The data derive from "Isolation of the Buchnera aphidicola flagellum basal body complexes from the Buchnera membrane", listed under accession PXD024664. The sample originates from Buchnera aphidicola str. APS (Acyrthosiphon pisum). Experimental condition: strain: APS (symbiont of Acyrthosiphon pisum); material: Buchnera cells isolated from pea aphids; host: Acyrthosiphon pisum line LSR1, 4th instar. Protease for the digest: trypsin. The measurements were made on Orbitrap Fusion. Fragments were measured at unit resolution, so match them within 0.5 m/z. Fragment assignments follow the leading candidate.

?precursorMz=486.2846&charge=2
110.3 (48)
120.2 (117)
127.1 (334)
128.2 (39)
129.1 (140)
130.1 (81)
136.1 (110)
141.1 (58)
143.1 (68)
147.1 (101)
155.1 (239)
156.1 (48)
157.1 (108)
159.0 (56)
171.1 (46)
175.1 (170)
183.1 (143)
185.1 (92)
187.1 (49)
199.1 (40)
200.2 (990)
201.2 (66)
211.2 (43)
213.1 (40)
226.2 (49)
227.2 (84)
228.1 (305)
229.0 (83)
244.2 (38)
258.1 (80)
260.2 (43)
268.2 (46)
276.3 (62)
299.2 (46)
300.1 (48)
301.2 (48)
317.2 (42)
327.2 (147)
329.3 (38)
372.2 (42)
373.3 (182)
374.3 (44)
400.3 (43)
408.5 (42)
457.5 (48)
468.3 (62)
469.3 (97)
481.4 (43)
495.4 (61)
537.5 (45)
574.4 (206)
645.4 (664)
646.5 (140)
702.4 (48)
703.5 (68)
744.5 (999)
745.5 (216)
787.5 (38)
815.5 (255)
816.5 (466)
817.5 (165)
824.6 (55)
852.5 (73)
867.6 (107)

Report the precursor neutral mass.
970.555 Da; that is (m/z − 1.00728) times 2.

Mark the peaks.
175.1 = y1 +R; 317.2 = y3 +AA; 244.2 = y5++ +GL; 574.4 = y6 +S; 645.4 = y7 +A; 744.5 = y8 +V; 228.1 = b2 +NI; 327.2 = b3 +V; 157.1 = y1-H2O; 300.1 = y3-NH3; 469.3 = y5-H2O; 211.2 = b2-NH3; 468.3 = b5-NH3; 200.2 = a2; 646.5 = y7 iso1; 745.5 = y8 iso1

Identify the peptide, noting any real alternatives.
{"NIVASGLAAR": 0.99}

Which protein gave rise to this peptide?
S-adenosylmethionine synthase (metK, P57486), residues 285 to 294.

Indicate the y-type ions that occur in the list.
y1, y3, y5, y6, y7 and y8.